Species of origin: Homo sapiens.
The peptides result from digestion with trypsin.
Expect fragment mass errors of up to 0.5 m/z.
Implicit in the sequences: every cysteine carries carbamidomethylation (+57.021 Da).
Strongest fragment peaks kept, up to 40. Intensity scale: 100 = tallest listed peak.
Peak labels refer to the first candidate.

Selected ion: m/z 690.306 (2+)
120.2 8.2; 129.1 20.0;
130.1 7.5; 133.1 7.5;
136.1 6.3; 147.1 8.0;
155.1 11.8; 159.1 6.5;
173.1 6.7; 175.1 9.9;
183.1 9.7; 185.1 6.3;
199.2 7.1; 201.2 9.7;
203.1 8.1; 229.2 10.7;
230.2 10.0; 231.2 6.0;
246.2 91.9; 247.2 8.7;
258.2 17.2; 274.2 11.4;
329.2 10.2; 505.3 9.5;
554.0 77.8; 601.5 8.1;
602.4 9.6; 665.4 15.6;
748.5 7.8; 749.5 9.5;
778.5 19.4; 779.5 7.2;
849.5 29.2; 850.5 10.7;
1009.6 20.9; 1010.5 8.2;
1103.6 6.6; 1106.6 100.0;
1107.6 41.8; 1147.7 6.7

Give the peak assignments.
175.1: y1 +R; 505.3: y4 +QMA; 665.4: y5 +C; 778.5: y6 +L; 849.5: y7 +A; 1009.6: y8 +C; 1106.6: y9 +P; 554.0: y9^2; 274.2: b2 +CL; 602.4: b5 +PCA; 229.2: y2-17; 133.1: a1; 246.2: a2 or y2; 779.5: y6 isotope; 850.5: y7 isotope; 1010.5: y8 isotope; 1107.6: y9 isotope

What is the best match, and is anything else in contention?
CLPCALCQMAR
Match probability: 99%

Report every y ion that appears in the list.
y1, y4, y5, y6, y7, y8 and y9.

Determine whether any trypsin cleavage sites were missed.
It has none.